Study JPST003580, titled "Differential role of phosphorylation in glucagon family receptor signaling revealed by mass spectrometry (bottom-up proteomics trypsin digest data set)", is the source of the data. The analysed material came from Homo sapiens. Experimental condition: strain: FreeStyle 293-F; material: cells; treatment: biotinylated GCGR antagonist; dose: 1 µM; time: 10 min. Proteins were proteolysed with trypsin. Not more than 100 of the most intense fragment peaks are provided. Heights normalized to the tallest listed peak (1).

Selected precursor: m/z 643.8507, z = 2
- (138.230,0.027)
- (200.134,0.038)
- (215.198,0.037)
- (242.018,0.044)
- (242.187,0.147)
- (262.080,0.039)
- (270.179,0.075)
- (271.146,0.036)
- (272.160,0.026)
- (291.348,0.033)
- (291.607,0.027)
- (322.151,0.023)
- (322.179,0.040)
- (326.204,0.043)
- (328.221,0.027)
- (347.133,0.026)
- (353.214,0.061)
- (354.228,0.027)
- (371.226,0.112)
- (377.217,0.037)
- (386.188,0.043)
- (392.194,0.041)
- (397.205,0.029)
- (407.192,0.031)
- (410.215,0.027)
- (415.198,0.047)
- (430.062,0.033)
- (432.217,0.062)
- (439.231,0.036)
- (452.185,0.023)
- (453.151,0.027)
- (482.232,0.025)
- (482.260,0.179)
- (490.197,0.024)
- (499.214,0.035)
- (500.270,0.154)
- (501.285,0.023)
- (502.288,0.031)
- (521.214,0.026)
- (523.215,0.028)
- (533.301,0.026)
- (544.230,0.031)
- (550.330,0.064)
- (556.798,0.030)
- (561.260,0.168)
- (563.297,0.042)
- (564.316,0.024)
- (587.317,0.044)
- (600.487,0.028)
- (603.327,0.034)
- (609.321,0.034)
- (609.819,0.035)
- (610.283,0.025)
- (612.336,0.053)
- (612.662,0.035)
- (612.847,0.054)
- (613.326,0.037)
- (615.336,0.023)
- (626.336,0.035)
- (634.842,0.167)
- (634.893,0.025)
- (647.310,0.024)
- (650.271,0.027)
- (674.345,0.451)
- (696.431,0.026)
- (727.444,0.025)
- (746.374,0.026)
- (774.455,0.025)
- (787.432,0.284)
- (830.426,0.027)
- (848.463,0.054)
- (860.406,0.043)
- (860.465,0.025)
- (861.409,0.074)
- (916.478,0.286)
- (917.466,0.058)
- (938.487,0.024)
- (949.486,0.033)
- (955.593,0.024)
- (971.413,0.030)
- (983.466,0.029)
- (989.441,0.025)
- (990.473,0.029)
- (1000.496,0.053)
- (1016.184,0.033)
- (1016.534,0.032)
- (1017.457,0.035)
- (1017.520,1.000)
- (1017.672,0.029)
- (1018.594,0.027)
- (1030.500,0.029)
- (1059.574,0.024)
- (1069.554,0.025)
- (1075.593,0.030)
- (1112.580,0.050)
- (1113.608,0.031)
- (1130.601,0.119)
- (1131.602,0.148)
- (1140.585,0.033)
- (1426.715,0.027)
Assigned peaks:
432.217 y3+ +QER
561.260 y4+ +E
674.345 y5+ +L
787.432 y6+ +L
916.478 y7+ +E
1017.520 y8+ +T
1130.601 y9+ +L
270.179 b2+ +[Carbamidomethyl]-VL
371.226 b3+ +T
500.270 b4+ +E
1112.580 b9+
415.198 y3-NH3+
544.230 y4-NH3+
1000.496 y8-NH3+
556.798 y9-H2O++
353.214 b3-H2O+
482.260 b4-H2O+
242.187 a2+
634.842 parent-H2O++
1131.602 y9+ isotope
Top hit: [Carbamidomethyl]-VLTELLEQER
Estimated confidence: highly likely
Lower-ranked matches: none
Modifications: carbamidomethylation on the N-terminus
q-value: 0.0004
Protein's organism: Homo sapiens
Order not shown by the fragments: Q8-E9